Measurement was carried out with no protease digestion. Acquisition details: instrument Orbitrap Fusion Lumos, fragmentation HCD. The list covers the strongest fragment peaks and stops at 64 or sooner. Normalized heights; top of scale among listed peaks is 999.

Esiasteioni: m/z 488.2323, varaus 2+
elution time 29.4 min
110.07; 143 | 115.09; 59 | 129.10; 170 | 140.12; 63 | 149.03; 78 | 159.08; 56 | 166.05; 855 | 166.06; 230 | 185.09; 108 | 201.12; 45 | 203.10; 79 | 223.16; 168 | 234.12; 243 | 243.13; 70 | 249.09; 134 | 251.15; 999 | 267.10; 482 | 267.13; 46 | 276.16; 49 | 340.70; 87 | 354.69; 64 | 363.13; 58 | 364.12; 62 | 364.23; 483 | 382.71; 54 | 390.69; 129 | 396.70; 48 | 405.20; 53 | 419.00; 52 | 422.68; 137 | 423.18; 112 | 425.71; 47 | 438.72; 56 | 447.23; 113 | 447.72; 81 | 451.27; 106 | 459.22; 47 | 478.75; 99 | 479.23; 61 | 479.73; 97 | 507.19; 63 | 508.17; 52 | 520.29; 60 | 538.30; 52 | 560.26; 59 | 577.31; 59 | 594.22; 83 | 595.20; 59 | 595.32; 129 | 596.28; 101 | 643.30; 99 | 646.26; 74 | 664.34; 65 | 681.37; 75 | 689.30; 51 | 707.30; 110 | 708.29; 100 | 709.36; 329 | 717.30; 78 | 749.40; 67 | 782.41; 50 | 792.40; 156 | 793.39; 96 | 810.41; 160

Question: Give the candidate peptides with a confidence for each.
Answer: IHISSGNTM(+15.99)
Confidence in the match: high

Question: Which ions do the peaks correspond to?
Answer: 110.07 [imm H], 166.05 [y(1)], 201.12 [int IS], 203.10 [y(2)-64], 223.16 [a(2)], 249.09 [y(2)-18], 251.15 [b(2)], 267.10 [y(2)], 363.13 [y(3)-18], 364.12 [y(3)-17], 364.23 [b(3)], 396.70 [b(8)-18^2], 422.68 [y(8)-18^2], 423.18 [y(8)-17^2], 451.27 [b(4)], 479.23 [parent-18^2], 507.19 [y(5)-18], 508.17 [y(5)-17], 520.29 [b(5)-18], 538.30 [b(5)], 577.31 [b(6)-18], 594.22 [y(6)-18], 595.20 [y(6)-17], 595.32 [b(6)], 681.37 [a(7)], 707.30 [y(7)-18], 708.29 [y(7)-17], 709.36 [b(7)], 782.41 [a(8)], 792.40 [b(8)-18], 793.39 [b(8)-17], 810.41 [b(8)]

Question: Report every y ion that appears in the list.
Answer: y1 and y2.

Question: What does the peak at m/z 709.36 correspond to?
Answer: The ion at m/z 709.36 is b(7), corresponding to the first 7 residues (IHISSGN), charge 1+.

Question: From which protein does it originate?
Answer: Intermembrane lipid transfer protein VPS13C (VPS13C, Q709C8), residues 2379 to 2387.

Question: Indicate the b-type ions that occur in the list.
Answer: b2, b3, b4, b5, b6, b7 and b8.